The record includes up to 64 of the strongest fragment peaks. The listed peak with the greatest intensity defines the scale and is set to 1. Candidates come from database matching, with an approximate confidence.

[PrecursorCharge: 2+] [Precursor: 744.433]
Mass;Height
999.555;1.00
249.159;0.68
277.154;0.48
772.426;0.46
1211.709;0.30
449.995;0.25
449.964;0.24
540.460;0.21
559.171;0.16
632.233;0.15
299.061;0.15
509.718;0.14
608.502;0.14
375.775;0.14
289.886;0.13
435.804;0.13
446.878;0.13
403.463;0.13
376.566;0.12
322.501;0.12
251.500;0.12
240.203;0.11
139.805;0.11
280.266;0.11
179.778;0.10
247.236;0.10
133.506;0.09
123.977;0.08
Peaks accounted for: y6 at 772.426; y8 +NL at 999.555; y10 +LV at 1211.709; b2 +YI at 277.154; a2 at 249.159
Candidates, best first: {"YILVNLLNQEIR": "90%"}
Calculated monoisotopic mass: 1486.8508 Da
Cleavages seen: 3 of 11

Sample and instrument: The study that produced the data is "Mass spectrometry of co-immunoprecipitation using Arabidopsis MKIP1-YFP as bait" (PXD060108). Organism of origin: Arabidopsis thaliana. Recorded for this sample: strain: Col-0; extract: anti-YFP co-immunoprecipitate. Digested with trypsin. These spectra were measured on Q Exactive. Where isotope peaks gave a fragment's charge, it was converted to its singly charged m/z.